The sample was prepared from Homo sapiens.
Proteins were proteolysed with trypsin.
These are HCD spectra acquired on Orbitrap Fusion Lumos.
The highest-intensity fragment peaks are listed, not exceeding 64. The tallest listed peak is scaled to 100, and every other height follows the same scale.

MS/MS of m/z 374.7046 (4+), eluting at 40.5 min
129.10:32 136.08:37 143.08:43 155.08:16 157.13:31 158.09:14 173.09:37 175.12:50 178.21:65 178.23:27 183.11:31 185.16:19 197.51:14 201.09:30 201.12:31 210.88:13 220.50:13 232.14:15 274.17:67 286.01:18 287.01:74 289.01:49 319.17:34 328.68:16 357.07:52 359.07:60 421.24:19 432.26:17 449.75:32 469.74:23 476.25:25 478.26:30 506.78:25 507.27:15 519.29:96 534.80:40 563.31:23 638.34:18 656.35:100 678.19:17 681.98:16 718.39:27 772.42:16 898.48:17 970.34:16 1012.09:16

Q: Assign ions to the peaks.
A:
y1 +R: 175.12
y2 +G: 232.14
y3 +S: 319.17
y4 +L: 432.26
y5 +S: 519.29
y6 +H: 656.35
y6++: 328.68
y7 +K(gg): 898.48
y7++: 449.75
y9++ +LN: 563.31
b2 +AA: 143.08
y1-NH3: 158.09
y6-H2O: 638.34

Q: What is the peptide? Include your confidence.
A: AAEVLNK(gg)HSLSGR
Estimated confidence: very high

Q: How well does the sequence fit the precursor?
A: The expected m/z is 374.7048, making the error -0.7 ppm.

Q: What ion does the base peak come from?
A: The m/z 656.35 peak is y6, meaning the last 6 residues (HSLSGR), charge 1+.

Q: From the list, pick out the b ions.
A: b2.